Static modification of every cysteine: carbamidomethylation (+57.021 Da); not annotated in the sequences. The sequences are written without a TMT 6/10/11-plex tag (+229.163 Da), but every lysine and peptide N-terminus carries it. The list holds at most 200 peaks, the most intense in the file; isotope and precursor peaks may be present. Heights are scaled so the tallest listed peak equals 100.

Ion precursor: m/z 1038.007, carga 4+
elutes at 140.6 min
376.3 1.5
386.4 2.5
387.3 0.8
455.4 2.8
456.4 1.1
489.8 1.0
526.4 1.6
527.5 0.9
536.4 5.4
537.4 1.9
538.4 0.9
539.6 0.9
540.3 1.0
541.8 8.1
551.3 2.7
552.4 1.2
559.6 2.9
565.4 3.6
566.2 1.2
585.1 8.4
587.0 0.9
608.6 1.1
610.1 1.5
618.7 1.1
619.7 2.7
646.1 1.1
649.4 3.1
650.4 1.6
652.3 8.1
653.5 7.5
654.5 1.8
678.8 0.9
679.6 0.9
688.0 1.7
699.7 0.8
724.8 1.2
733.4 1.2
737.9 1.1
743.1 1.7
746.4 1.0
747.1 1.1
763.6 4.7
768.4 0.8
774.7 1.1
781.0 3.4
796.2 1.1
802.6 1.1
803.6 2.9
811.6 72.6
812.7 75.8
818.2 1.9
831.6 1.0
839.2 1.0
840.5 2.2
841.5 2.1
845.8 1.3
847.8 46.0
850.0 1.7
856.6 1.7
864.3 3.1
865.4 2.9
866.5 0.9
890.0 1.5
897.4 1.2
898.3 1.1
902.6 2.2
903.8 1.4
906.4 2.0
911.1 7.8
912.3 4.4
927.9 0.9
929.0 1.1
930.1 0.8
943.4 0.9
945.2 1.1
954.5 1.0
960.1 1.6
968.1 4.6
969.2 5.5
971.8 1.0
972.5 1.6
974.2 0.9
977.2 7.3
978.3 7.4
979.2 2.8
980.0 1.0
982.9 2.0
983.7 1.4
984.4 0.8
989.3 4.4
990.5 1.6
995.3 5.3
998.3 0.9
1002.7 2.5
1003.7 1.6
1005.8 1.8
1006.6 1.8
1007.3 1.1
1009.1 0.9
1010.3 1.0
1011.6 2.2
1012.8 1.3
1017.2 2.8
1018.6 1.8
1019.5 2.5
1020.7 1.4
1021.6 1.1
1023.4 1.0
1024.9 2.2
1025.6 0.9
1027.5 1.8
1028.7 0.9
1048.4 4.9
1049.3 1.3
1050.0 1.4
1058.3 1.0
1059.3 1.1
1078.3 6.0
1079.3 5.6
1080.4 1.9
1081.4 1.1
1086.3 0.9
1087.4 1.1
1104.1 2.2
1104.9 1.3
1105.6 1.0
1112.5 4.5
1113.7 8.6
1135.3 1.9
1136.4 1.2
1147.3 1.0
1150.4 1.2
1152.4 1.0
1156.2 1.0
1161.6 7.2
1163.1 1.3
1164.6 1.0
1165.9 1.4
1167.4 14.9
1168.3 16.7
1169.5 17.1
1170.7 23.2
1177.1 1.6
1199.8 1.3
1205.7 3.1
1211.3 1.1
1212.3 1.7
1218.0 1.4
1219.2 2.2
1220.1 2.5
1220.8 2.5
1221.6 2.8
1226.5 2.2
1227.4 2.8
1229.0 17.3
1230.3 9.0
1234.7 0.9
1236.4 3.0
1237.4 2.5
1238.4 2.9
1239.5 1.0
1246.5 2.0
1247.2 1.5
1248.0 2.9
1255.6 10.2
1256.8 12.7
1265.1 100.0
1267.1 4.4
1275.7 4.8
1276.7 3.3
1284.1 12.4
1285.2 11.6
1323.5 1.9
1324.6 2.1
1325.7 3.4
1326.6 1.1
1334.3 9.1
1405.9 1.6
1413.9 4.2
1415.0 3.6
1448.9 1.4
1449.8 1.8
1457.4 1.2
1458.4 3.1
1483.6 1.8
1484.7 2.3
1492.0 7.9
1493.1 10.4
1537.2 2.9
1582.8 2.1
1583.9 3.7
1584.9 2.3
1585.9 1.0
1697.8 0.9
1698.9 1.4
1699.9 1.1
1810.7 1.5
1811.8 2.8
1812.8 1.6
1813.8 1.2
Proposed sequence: TGYTPDITGTSCVDLN(+0.98)ECNQAPKPCNFICK - 25%; else TGYTPDITGTSCVDLNECN(+0.98)QAPKPCNFICK - 20%; else TGYTPDITGTSCVDLNECNQAPKPCN(+0.98)FICK - 10%
The doubt is over which residue is modified.
Observed mass: 4147.999 Da
Interpreted peaks (best match): 811.6 (y9++), 1229.0 (b20++), 1167.4 (y7+), 1284.1 (y17++), 1255.6 (b21-H2O++), 652.3 (b4+), 977.2 (b7+), 1078.3 (b8+), 649.4 (y3+), 864.3 (b6+), 1236.4 (b10+), 551.3 (b3+), 1237.4 (b10+ isotope), 1226.5 (y16++), 1582.8 (b13+), 650.4 (y3+ isotope), 552.4 (b3+ isotope)

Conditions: The sample was taken from Homo sapiens. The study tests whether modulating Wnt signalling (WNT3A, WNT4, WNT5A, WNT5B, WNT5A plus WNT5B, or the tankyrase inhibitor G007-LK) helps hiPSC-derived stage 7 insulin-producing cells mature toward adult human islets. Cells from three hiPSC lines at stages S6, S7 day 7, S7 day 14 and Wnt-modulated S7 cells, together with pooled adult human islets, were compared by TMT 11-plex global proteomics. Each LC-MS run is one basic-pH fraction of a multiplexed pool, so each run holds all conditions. Conditions of this sample: run type: fraction series; material: hiPSC-derived pancreatic endocrine cells and adult pancreatic islets (mixed in TMT pool); extract: basic pH reversed-phase peptide fraction. Cleavage enzyme: trypsin. Mass spectrometer: Orbitrap Fusion. Fragmentation method: CID. Fragment tolerance: 0.5 m/z.